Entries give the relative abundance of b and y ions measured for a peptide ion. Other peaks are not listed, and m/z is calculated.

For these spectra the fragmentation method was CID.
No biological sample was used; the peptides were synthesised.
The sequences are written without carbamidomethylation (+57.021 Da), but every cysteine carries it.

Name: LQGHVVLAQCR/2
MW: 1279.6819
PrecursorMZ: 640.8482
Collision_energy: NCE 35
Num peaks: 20
242.150 4 b2
299.171 2 b3
335.150 6 y2
436.230 14 b4
463.208 15 y3
491.766 19 y8++
520.277 43 y9++
534.245 36 y4
535.299 50 b5
584.306 12 y10++
634.367 20 b6
647.329 46 y5
746.398 100 y6
747.451 41 b7
818.488 12 b8
845.466 52 y7
946.547 5 b9
982.525 6 y8
1039.547 34 y9
1106.578 3 b10

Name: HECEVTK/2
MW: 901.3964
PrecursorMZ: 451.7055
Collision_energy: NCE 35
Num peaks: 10
147.113 17 y1
248.160 28 y2
267.109 39 b2
347.229 33 y3
378.653 28 b6++
556.182 6 b4
636.302 100 y5
655.250 56 b5
756.298 22 b6
765.345 61 y6

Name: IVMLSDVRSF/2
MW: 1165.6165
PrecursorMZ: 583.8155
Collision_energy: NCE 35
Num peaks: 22
166.086 2 y1
213.160 25 b2
253.118 9 y2
344.200 25 b3
355.677 3 y6++
409.219 17 y3
412.219 3 y7++
457.284 28 b4
477.739 34 y8++
501.276 14 b9++
508.288 32 y4
527.273 46 y9++
544.316 15 b5
623.315 26 y5
659.343 15 b6
710.347 77 y6
758.412 12 b7
823.431 40 y7
914.513 23 b8
954.471 100 y8
1001.545 15 b9
1053.540 3 y9